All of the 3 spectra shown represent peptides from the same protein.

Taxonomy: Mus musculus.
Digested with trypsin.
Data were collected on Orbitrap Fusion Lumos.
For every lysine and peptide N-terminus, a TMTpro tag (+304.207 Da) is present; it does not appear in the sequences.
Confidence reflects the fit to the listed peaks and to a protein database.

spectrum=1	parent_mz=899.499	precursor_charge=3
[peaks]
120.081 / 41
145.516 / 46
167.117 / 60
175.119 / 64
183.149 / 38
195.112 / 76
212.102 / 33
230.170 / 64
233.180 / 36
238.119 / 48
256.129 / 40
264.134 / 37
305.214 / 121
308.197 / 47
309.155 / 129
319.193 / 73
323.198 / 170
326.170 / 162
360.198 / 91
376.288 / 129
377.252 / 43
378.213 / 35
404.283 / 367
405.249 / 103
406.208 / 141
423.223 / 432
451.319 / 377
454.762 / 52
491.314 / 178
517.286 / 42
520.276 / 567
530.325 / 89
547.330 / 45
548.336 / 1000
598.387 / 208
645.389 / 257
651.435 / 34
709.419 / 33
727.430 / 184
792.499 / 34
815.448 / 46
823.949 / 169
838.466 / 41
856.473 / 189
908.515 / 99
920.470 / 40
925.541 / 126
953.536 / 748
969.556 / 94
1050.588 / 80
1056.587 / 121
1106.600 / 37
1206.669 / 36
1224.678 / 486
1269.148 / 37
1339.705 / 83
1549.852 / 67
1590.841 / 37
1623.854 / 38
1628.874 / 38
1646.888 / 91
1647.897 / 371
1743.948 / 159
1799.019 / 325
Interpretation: VSGPPPNPPPIDPASLEEFK - 0.99
Assigned peaks:
120.081 imm. F
167.117 PP-28 internal
195.112 PP internal
212.102 PN internal
238.119 PAS-18 internal
256.129 PAS internal
305.214 whole tag
308.197 PPI internal
309.155 PPN internal
326.170 PID internal
376.288 a1
404.283 b1
405.249 PPPI internal
406.208 PPPN internal
423.223 PPID internal
451.319 y1
491.314 b2
520.276 PPPID internal
530.325 b3-18
548.336 b3
598.387 y2
645.389 b4
709.419 y3-18
727.430 y3
823.949 y12^2+
838.466 y4-18
856.473 y4
925.541 a7
953.536 b7
969.556 y5
1050.588 b8
1056.587 y6
1206.669 y8-18
1224.678 y8
1339.705 y9
1549.852 y11
1628.874 y12-18
1646.888 y12
1743.948 y13

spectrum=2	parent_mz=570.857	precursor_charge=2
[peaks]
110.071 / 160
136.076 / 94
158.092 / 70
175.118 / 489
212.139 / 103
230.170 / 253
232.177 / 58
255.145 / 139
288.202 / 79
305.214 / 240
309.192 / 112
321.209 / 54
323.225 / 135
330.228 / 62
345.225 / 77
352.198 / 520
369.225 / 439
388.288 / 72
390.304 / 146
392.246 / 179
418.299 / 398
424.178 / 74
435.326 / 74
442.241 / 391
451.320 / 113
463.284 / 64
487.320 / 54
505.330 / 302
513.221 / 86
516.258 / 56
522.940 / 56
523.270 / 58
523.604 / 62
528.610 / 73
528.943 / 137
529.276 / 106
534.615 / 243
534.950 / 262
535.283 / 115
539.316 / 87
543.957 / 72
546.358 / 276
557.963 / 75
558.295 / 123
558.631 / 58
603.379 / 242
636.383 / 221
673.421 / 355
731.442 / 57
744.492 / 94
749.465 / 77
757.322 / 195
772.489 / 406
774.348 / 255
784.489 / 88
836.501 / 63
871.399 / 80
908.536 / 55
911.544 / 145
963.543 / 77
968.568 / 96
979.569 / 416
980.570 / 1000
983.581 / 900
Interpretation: SLPAVPPR - 0.95
Assigned peaks:
158.092 y1-17
175.118 y1
255.145 y2-17
305.214 whole tag
352.198 y3-17
369.225 y3
392.246 b1
487.320 b2-18
505.330 b2
636.383 y6
673.421 b4
744.492 a5
749.465 y7
772.489 b5

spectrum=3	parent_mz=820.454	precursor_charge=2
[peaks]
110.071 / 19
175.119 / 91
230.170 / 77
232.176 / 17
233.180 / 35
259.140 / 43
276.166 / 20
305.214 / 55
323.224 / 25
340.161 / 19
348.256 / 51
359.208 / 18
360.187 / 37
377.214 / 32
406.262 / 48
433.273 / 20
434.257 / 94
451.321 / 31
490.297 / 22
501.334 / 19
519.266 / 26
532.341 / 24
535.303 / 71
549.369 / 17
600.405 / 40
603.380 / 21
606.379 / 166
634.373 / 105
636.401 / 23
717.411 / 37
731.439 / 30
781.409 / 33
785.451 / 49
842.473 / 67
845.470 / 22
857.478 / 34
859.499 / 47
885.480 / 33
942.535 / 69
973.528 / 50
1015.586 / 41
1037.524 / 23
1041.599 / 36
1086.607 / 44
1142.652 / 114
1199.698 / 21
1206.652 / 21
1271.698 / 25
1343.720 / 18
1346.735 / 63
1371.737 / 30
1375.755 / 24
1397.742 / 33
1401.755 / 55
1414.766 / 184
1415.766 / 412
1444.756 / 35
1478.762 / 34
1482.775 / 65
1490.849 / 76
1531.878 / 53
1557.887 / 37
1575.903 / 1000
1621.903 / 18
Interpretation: ETVM[+15.9949]QQLLTTR - 0.99
Assigned peaks:
175.119 y1
259.140 y2-17
276.166 y2
305.214 whole tag
360.187 y3-17
377.214 y3
406.262 a1
434.257 b1
490.297 y4
535.303 b2
603.380 y5
606.379 a3
634.373 b3
717.411 b4-64
731.439 y6
781.409 b4
842.473 y7-17
845.470 b5-64
859.499 y7
942.535 y8-64
973.528 b6-64
1037.524 b6
1041.599 y9-64
1086.607 b7-64
1142.652 y10-64
1199.698 b8-64
1206.652 y10
1346.735 b9-18

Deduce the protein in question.
Plasmalemma vesicle-associated protein (Plvap, Q91VC4).

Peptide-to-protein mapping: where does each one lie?
ETVMQQLLTTR (95-105), SLPAVPPR (391-398), VSGPPPNPPPIDPASLEEFK (399-418).

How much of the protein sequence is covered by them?
The sequence coverage is 39 of 438 residues, equal to 9%.